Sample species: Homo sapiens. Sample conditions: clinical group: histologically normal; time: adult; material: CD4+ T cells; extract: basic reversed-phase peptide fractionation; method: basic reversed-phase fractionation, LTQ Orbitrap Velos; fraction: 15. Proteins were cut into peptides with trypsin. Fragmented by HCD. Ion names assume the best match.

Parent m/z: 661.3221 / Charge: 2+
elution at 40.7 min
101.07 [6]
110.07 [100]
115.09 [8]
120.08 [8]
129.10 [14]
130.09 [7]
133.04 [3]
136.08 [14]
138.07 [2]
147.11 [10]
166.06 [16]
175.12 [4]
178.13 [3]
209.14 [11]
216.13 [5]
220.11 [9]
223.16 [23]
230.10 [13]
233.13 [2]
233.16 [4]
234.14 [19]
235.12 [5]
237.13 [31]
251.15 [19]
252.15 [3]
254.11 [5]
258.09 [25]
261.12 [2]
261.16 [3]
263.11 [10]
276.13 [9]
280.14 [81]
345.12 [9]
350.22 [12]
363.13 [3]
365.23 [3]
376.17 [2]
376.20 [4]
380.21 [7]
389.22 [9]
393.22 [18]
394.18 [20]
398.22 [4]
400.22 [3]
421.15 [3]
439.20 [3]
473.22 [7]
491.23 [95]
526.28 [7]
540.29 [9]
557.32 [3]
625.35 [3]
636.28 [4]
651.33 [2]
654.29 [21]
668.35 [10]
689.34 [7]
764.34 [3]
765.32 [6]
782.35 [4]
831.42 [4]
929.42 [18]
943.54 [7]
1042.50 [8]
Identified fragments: {"imm Q": 101.07, "imm H": 110.07, "a1": 115.09, "imm F": 120.08, "y1-H2O": 129.10, "y1-NH3": 130.09, "imm C(cam)": 133.04, "imm Y": 136.08, "y1": 147.11, "y2-H2O": 216.13, "internal HL-CO": 223.16, "internal PC(+57.02)-CO": 230.10, "internal YP-CO": 233.13, "internal LF-CO": 233.16, "y2": 234.14, "internal HL": 251.15, "a2": 252.15, "internal PC(+57.02)": 258.09, "internal YP": 261.12, "internal LF": 261.16, "internal FQ": 276.13, "b2": 280.14, "internal PC(+57.02)S": 345.12, "a3": 365.23, "y3-H2O": 376.17, "internal LFQ": 389.22, "b3": 393.22, "y3": 394.18, "internal HLF": 398.22, "internal YPC(+57.02)": 421.15, "internal FQY": 439.20, "y4-H2O": 473.22, "y4": 491.23, "internal HLFQ": 526.28, "b4": 540.29, "y5-H2O": 636.28, "b5-NH3": 651.33, "y5": 654.29, "b5": 668.35, "y6-H2O": 764.34, "y6-NH3": 765.32, "y6": 782.35, "b6": 831.42, "y7": 929.42, "y8": 1042.50}
Top candidate: (+43.01)-VHLFQYPC(+57.02)SK
Conf.: high
Mods: carbamylation on the N-terminus and carbamidomethylation on C8
Precursor mass error: +0.9 ppm
Explained intensity: 82%
Organism: Homo sapiens
Precursor neutral mass: 1320.630 Da